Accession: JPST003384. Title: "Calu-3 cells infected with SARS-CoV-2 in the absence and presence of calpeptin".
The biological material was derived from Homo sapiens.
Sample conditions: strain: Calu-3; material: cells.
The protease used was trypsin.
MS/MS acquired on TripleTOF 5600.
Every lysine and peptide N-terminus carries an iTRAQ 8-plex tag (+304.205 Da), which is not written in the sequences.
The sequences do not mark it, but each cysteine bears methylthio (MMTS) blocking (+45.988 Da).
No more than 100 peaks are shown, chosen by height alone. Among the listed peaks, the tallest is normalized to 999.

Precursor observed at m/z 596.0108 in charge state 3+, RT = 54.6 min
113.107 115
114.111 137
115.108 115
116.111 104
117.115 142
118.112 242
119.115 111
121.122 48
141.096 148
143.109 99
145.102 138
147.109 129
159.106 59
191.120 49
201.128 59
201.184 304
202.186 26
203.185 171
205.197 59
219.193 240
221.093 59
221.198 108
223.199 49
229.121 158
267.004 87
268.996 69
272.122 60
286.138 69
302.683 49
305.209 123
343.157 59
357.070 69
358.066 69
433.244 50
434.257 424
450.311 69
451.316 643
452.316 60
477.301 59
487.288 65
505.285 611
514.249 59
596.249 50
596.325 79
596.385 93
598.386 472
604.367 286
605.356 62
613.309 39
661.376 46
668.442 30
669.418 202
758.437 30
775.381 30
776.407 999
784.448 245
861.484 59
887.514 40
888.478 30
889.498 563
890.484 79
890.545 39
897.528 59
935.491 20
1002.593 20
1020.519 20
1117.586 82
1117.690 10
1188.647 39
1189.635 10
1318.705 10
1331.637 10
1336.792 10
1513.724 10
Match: EAVGDLLDAFK, probability 99%
Elemental formula: C67[13C]14H132N18[15N]2O24
Error: -1.6 ppm
Bond coverage: 10 of 10
Protein: Eukaryotic translation initiation factor 4 gamma 1 (EIF4G1, Q04637)
Protein positions: 525-535
Species: Homo sapiens
Observed mass: 1785.011 Da
Peak assignments: 451.316 y1 | 598.386 y2 | 669.418 y3 | 784.448 y4 | 897.528 y5 | 434.257 b1 | 505.285 b2 | 604.367 b3 | 661.376 b4 | 776.407 b5 | 889.498 b6 | 1002.593 b7 | 1117.586 b8 | 1188.647 b9 | 487.288 b2-H2O | 477.301 a2 | 272.122 VGD internal | 286.138 GDL internal | 113.107 reporter ion | 114.111 reporter ion | 115.108 reporter ion | 116.111 reporter ion | 117.115 reporter ion | 118.112 reporter ion | 119.115 reporter ion | 121.122 reporter ion | 452.316 y1 iso1